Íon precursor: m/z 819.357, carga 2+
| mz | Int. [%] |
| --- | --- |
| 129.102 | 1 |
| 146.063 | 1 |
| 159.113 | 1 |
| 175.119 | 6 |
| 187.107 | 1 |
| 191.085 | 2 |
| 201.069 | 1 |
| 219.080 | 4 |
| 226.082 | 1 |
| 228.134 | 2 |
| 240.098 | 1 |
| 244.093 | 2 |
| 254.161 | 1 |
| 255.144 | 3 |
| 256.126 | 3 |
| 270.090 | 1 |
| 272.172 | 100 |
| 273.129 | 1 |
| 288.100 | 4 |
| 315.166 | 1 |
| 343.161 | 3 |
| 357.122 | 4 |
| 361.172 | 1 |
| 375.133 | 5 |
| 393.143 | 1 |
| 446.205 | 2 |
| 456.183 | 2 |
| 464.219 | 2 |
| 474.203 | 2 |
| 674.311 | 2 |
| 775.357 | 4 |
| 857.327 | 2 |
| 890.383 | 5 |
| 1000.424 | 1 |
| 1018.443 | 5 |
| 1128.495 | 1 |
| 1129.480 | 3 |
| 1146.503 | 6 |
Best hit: MSSSVQQDTSEADPR
Match probability: 99%
Chemical formula: C63H104N20O29S; Explained intensity: 87%; Precursor neutral mass: 1636.699 Da; Order not shown by the fragments: M1-S2, S10-D13
Fragment annotation:
y2+ 272.172
y1+ 175.119
y10+ 1146.503
b4-H2O+ 375.133
y9+ 1018.443
y8+ 890.383
b2+ 219.080
b3-H2O+ 288.100
y7+ 775.357
y2-NH3+ 255.144
y10-NH3+ 1129.480
int. QD 244.093
a2+ 191.085
y6+ 674.311
int. VQ 228.134
b5-H2O+ 474.203
y2-H2O+ 254.161
int. SV-CO 159.113
y9-H2O+ 1000.424
b2-H2O+ 201.069
int. SVQ 315.166
y10-H2O+ 1128.495
b4+ 393.143
int. SSSV 361.172
int. SV 187.107

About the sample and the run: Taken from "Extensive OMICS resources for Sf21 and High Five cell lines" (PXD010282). Organisms in this study: Spodoptera frugiperda and Trichoplusia ni. Experimental condition: strain: Sf21; material: cells; extract: tryptic peptides, high pH reversed-phase prefractionated; method: MaxQuant Andromeda peak list, HCD FTMS. Digestion: trypsin. Where isotope peaks gave a fragment's charge, it was converted to its singly charged m/z.